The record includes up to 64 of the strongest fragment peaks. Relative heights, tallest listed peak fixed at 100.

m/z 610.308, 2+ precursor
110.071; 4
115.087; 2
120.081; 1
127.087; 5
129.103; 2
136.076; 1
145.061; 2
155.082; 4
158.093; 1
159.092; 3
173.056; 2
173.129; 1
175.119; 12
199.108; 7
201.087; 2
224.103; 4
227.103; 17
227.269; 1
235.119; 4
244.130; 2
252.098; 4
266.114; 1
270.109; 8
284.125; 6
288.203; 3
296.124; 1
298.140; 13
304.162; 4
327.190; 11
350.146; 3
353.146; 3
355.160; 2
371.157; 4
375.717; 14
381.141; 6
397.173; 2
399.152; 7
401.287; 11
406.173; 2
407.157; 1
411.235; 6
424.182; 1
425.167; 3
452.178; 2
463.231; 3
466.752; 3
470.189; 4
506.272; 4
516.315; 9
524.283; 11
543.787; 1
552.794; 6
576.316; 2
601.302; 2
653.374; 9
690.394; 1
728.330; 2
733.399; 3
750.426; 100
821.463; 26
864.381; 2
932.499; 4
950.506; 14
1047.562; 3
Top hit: DGPEAPHDILR, 0.99
Intensity explained: 89% | Bond coverage: 10 of 10 | Precursor neutral mass: 1218.601 Da | Specificity: one end was not made by the enzyme | Stretches of unproven order: none
Interpreted peaks: 110.071 is imm(H), 127.087 is int(GP-28), 145.061 is a2, 155.082 is int(GP), 158.093 is y1-17, 173.056 is b2, 175.119 is y1, 199.108 is int(PE-28), 201.087 is int(EA), 227.103 is int(PE), 235.119 is int(PH), 252.098 is b3-18, 266.114 is int(GPE-18), 270.109 is b3, 284.125 is int(GPE), 288.203 is y2, 298.140 is int(PEA), 327.190 is y5(2+), 350.146 is int(PHD), 355.160 is int(GPEA), 371.157 is a4, 375.717 is y6(2+), 381.141 is b4-18, 399.152 is b4, 401.287 is y3, 411.235 is y7(2+), 452.178 is b5-18, 463.231 is int(PHDI), 466.752 is y8-18(2+), 470.189 is b5, 516.315 is y4, 524.283 is y9(2+), 543.787 is y10-18(2+), 552.794 is y10(2+), 576.316 is int(PHDIL), 601.302 is precursor-18(2+), 653.374 is y5, 733.399 is y6-17, 750.426 is y6, 821.463 is y7, 932.499 is y8-18, 950.506 is y8, 1047.562 is y9

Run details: Cleavage enzyme: trypsin. Fragmentation used: HCD.